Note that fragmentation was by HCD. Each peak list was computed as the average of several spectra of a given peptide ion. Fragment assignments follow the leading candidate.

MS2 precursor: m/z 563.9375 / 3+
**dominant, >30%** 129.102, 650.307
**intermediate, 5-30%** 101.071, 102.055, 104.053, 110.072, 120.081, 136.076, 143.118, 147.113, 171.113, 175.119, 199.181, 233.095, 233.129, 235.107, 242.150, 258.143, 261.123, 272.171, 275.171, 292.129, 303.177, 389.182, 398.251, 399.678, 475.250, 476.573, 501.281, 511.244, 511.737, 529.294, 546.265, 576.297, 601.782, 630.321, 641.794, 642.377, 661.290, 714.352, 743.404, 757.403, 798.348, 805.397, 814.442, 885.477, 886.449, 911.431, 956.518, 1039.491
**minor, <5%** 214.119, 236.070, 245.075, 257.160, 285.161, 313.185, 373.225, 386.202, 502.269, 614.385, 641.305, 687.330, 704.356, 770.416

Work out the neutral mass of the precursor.
(m/z − 1.00728) × 3 = 1688.791 Da.

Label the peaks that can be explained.
mz,ion
175.119,y(1)+
546.265,y(4)+
661.290,y(5)+
798.348,y(6)+
399.678,y(6)++
911.431,y(7)+
1039.491,y(8)+
601.782,y(9)++
650.307,y(10)++
714.352,y(11)++
476.573,y(11)+++
511.244,y(8)-H2O++
511.737,y(8)-NH3++
641.305,y(10)-H2O++
641.794,y(10)-NH3++
235.107,a(2)+
373.225,int FKP
389.182,int PYQ
502.269,int PYQL
101.071,Q immonium
102.055,E immonium
110.072,H immonium
120.081,F immonium
136.076,Y immonium

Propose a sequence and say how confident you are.
DFKPYQLHDQNER (confidence 99%)